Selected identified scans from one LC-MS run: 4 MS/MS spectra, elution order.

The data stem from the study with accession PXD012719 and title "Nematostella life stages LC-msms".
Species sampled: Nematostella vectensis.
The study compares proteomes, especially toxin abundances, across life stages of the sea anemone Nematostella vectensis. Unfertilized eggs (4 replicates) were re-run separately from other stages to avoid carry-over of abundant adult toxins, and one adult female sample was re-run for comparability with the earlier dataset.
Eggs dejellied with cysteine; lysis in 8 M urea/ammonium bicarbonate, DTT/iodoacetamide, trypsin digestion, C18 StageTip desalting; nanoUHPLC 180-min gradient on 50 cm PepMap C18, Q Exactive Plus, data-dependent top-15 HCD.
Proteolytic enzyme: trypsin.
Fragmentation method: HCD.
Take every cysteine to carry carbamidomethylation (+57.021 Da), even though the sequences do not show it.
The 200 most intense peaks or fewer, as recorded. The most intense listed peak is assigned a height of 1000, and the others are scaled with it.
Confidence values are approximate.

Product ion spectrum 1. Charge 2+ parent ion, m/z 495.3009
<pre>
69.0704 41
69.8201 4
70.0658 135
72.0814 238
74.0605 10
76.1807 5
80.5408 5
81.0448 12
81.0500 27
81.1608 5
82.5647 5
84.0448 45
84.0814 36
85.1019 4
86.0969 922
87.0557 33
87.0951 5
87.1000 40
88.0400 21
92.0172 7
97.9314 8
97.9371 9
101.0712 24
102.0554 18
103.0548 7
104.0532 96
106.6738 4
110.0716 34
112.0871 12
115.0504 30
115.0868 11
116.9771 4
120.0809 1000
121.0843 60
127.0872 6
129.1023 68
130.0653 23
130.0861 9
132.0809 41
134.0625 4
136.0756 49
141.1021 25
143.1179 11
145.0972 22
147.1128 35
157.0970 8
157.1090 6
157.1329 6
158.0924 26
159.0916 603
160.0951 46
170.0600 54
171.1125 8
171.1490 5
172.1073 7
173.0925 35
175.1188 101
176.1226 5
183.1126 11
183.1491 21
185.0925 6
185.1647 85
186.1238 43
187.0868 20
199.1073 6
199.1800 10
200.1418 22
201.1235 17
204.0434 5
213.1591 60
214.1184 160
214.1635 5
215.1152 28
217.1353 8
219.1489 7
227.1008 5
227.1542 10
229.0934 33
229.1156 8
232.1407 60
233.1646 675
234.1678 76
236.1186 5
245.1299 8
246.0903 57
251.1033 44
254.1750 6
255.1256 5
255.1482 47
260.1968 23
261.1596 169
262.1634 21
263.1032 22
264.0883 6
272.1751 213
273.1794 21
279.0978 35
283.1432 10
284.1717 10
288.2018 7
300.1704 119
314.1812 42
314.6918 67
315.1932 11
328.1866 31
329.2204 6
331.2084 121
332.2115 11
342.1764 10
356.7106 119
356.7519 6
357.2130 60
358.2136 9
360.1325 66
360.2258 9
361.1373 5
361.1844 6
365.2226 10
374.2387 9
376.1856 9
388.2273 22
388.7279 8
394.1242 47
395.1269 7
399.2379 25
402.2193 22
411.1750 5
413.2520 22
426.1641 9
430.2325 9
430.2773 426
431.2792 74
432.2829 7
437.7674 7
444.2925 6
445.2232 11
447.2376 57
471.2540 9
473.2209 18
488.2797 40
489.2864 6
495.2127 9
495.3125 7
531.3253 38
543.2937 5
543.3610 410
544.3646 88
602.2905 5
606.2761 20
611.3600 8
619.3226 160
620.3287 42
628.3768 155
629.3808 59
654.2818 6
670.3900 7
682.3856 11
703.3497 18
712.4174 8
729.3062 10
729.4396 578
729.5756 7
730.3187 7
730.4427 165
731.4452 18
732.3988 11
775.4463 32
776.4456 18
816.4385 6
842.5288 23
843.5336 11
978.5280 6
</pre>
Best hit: FLWIVVGR
Estimated confidence: firm, 99%
Calculated monoisotopic mass: 988.5858 Da
Annotation:
| m/z | ion |
|---|---|
| 72.0814 | imm. V |
| 86.0969 | imm. L/I |
| 87.1000 | imm. L/I isotope |
| 112.0871 | imm. R-NH3 |
| 120.0809 | imm. F |
| 121.0843 | imm. F isotope |
| 129.1023 | VG-CO internal |
| 157.0970 | VG internal |
| 157.1090 | y1-H2O |
| 158.0924 | y1-NH3 |
| 159.0916 | imm. W |
| 160.0951 | imm. W isotope |
| 175.1188 | y1 |
| 176.1226 | y1 isotope |
| 185.1647 | IV-CO internal |
| 213.1591 | IV internal |
| 214.1635 | IV internal isotope |
| 215.1152 | y2-NH3 |
| 232.1407 | y2 |
| 233.1646 | a2 |
| 234.1678 | a2 isotope |
| 261.1596 | b2 |
| 262.1634 | b2 isotope |
| 272.1751 | LW-CO internal |
| 273.1794 | LW-CO internal isotope |
| 300.1704 | LW internal |
| 314.1812 | y3-NH3 |
| 331.2084 | y3 |
| 332.2115 | y3 isotope |
| 356.7106 | y6-NH3^2 |
| 357.2130 | y6-NH3^2 isotope |
| 365.2226 | y6^2 |
| 399.2379 | WIV internal |
| 413.2520 | y4-NH3 |
| 430.2773 | y4 |
| 431.2792 | y4 isotope |
| 432.2829 | y4 2nd isotope |
| 447.2376 | b3 |
| 543.3610 | y5 |
| 544.3646 | y5 isotope |
| 712.4174 | y6-NH3 |
| 729.4396 | y6 |
| 730.4427 | y6 isotope |
| 731.4452 | y6 2nd isotope |
| 842.5288 | y7 |
| 843.5336 | y7 isotope |

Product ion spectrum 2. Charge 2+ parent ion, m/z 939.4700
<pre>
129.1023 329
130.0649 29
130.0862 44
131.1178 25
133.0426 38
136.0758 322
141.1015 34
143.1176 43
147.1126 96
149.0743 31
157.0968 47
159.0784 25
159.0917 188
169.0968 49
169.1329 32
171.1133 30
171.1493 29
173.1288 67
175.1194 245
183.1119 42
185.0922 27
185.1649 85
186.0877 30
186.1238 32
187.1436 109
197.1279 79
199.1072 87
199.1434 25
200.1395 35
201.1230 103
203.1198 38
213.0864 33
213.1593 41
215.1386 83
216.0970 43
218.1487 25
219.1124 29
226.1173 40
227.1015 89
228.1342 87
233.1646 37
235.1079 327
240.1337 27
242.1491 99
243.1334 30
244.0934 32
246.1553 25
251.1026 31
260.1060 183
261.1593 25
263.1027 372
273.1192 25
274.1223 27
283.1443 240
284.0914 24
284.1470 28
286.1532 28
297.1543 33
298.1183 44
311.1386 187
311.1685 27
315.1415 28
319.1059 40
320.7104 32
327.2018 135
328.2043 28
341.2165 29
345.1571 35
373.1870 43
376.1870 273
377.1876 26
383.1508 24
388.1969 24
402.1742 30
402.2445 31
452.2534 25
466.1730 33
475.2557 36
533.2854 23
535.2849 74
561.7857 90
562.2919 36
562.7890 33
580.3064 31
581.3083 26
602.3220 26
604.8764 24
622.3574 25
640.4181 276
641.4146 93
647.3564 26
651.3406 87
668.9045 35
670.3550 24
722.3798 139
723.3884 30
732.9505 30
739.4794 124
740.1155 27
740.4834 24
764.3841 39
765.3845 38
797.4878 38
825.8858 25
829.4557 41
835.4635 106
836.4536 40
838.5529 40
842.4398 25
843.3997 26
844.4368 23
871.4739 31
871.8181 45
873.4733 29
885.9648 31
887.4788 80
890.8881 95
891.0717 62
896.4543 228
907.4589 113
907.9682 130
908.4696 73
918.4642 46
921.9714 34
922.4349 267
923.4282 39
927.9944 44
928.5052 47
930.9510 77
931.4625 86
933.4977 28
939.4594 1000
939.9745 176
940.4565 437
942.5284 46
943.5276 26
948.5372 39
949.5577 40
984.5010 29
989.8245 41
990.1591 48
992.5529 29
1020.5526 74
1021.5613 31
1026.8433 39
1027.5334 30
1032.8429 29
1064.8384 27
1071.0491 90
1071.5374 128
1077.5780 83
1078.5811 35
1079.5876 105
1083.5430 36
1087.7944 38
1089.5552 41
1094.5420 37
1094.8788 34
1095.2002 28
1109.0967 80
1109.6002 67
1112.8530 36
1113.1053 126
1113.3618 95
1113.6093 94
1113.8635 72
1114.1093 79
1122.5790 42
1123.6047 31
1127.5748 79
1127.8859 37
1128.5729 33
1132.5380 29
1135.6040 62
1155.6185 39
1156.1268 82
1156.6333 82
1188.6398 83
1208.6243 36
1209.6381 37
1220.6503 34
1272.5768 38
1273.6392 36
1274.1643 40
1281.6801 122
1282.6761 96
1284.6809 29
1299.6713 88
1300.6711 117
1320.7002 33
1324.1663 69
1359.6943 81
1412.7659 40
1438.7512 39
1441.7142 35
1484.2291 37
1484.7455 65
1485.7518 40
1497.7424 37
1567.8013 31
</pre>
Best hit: YFASQGFELIAAQSFAK
Estimated confidence: good, 90%
Calculated monoisotopic mass: 1876.9359 Da
Annotation:
| m/z | ion |
|---|---|
| 129.1023 | y1-H2O |
| 130.0862 | y1-NH3 |
| 136.0758 | imm. Y |
| 147.1126 | y1 |
| 200.1395 | y2-H2O |
| 201.1230 | y2-NH3 |
| 218.1487 | y2 |
| 283.1443 | a2 |
| 284.1470 | a2 isotope |
| 311.1386 | b2 |
| 452.2534 | y4 |
| 580.3064 | y5 |
| 651.3406 | y6 |
| 722.3798 | y7 |
| 723.3884 | y7 isotope |
| 835.4635 | y8 |
| 930.9510 | precursor-NH3^2 |
| 948.5372 | y9 |
| 1077.5780 | y10 |
| 1078.5811 | y10 isotope |
| 1281.6801 | y12 |
| 1282.6761 | y12 isotope |
| 1567.8013 | y15 |

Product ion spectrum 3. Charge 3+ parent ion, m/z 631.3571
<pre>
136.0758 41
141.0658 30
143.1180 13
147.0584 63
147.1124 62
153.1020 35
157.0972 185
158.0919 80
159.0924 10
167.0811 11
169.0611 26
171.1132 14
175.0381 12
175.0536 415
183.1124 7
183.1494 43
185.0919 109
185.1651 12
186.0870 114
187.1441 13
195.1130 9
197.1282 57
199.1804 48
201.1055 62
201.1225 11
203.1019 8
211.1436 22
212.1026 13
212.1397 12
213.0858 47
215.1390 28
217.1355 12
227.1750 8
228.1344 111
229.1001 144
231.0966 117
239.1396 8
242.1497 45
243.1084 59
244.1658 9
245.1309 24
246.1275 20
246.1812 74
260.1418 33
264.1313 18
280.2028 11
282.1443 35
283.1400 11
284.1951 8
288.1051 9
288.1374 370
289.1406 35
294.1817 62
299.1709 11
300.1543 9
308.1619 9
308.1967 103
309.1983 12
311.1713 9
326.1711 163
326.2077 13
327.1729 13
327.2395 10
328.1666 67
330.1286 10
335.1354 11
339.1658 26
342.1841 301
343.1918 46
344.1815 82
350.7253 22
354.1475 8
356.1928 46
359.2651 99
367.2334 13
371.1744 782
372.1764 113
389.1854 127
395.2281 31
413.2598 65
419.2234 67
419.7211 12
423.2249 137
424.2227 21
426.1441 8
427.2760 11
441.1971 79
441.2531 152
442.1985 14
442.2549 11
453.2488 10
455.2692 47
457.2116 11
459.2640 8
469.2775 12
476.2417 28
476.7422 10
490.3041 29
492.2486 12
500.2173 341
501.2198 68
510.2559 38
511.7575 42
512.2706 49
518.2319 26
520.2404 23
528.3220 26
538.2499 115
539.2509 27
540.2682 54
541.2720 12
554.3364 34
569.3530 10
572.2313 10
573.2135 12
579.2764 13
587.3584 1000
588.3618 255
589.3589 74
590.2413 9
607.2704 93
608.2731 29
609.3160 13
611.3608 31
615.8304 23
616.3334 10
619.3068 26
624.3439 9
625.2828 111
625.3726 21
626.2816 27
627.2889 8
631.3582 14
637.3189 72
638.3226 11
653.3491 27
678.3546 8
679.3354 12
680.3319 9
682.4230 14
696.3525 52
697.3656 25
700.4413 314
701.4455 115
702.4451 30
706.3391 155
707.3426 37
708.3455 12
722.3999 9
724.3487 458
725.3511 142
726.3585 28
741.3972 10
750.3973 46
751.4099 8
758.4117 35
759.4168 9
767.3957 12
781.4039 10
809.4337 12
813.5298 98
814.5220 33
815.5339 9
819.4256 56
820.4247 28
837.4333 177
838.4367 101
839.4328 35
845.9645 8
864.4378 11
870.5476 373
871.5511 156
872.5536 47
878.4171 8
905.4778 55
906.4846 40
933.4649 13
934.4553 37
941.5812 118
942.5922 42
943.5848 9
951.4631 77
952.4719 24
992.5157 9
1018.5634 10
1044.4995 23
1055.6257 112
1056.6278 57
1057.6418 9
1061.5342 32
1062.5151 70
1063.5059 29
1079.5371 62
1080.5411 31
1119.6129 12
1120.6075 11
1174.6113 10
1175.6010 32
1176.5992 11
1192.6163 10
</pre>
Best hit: SPPIDDVINAGLIPMLVK
Estimated confidence: firm, 99%
Calculated monoisotopic mass: 1891.0489 Da
Annotation:
| m/z | ion |
|---|---|
| 143.1180 | GL-CO internal |
| 147.1124 | y1 |
| 157.0972 | a2 |
| 158.0919 | NA-CO internal |
| 167.0811 | b2-H2O |
| 171.1132 | GL internal |
| 183.1494 | PI-CO internal |
| 185.0919 | b2 |
| 186.0870 | NA internal |
| 195.1130 | PP internal |
| 199.1804 | LI-CO internal |
| 201.1055 | PM-CO internal |
| 211.1436 | PI internal |
| 217.1355 | ML-CO internal |
| 227.1750 | LI internal |
| 228.1344 | IN internal |
| 229.1001 | PM internal |
| 242.1497 | AGL internal |
| 243.1084 | NAG internal |
| 245.1309 | ML internal |
| 246.1812 | y2 |
| 264.1313 | b3-H2O |
| 282.1443 | b3 |
| 284.1951 | GLI internal |
| 294.1817 | y5^2 |
| 299.1709 | INA internal |
| 308.1967 | PPI internal |
| 309.1983 | PPI internal isotope |
| 326.1711 | PID internal |
| 327.1729 | PID internal isotope |
| 330.1286 | DDV internal |
| 342.1841 | IPM internal |
| 350.7253 | y6^2 |
| 356.1928 | INAG internal |
| 359.2651 | y3 |
| 367.2334 | a4 |
| 395.2281 | b4 |
| 423.2249 | PPID internal |
| 441.1971 | PIDD internal |
| 441.2531 | PMLV internal |
| 442.1985 | PIDD internal isotope |
| 442.2549 | PMLV internal isotope |
| 455.2692 | LIPM internal |
| 490.3041 | y4 |
| 492.2486 | b5-H2O |
| 510.2559 | b5 |
| 528.3220 | y10^2 |
| 538.2499 | PPIDD internal |
| 539.2509 | PPIDD internal isotope |
| 540.2682 | PIDDV internal |
| 541.2720 | PIDDV internal isotope |
| 587.3584 | y5 |
| 588.3618 | y5 isotope |
| 607.2704 | b6-H2O |
| 608.2731 | b6-H2O isotope |
| 625.2828 | b6 |
| 626.2816 | b6 isotope |
| 627.2889 | b6 2nd isotope |
| 631.3582 | precursor^3 |
| 637.3189 | PPIDDV internal |
| 638.3226 | PPIDDV internal isotope |
| 653.3491 | PIDDVI internal |
| 696.3525 | a7 |
| 700.4413 | y6 |
| 701.4455 | y6 isotope |
| 702.4451 | y6 2nd isotope |
| 706.3391 | b7-H2O |
| 707.3426 | b7-H2O isotope |
| 708.3455 | b7-H2O 2nd isotope |
| 724.3487 | b7 |
| 725.3511 | b7 isotope |
| 726.3585 | b7 2nd isotope |
| 809.4337 | a8 |
| 813.5298 | y7 |
| 819.4256 | b8-H2O |
| 820.4247 | b8-H2O isotope |
| 837.4333 | b8 |
| 838.4367 | b8 isotope |
| 839.4328 | b8 2nd isotope |
| 870.5476 | y8 |
| 871.5511 | y8 isotope |
| 872.5536 | y8 2nd isotope |
| 933.4649 | b9-H2O |
| 934.4553 | b9-NH3 |
| 941.5812 | y9 |
| 942.5922 | y9 isotope |
| 1055.6257 | y10 |
| 1056.6278 | y10 isotope |
| 1061.5342 | b11-H2O |
| 1062.5151 | b11-NH3 |
| 1079.5371 | b11 |
| 1080.5411 | b11 isotope |
| 1174.6113 | b12-H2O |
| 1175.6010 | b12-NH3 |
| 1176.5992 | b12-NH3 isotope |
| 1192.6163 | b12 |

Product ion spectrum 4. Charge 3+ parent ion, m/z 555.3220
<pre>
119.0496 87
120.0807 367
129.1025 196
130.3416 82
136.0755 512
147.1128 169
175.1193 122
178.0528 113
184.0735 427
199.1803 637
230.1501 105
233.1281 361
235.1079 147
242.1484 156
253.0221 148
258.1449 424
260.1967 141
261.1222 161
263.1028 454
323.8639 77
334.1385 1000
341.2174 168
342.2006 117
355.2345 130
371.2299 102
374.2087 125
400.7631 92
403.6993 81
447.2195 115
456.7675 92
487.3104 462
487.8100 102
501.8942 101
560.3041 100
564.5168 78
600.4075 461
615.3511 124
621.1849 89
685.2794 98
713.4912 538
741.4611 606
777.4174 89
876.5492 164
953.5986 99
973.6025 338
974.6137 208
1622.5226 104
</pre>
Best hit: LIDFAMPYIIQVLK
Estimated confidence: firm, 99%
Calculated monoisotopic mass: 1662.9419 Da
Annotation:
| m/z | ion |
|---|---|
| 120.0807 | imm. F |
| 129.1025 | y1-H2O |
| 136.0755 | imm. Y |
| 147.1128 | y1 |
| 199.1803 | a2 |
| 260.1967 | y2 |
| 334.1385 | DFA internal |
| 341.2174 | IQV internal |
| 342.2006 | b3 |
| 355.2345 | IIQ internal |
| 374.2087 | PYI internal |
| 487.3104 | y8^2 |
| 487.8100 | y8^2 isotope |
| 560.3041 | b5 |
| 600.4075 | y5 |
| 615.3511 | PYIIQ internal |
| 713.4912 | y6 |
| 876.5492 | y7 |
| 973.6025 | y8 |
| 974.6137 | y8 isotope |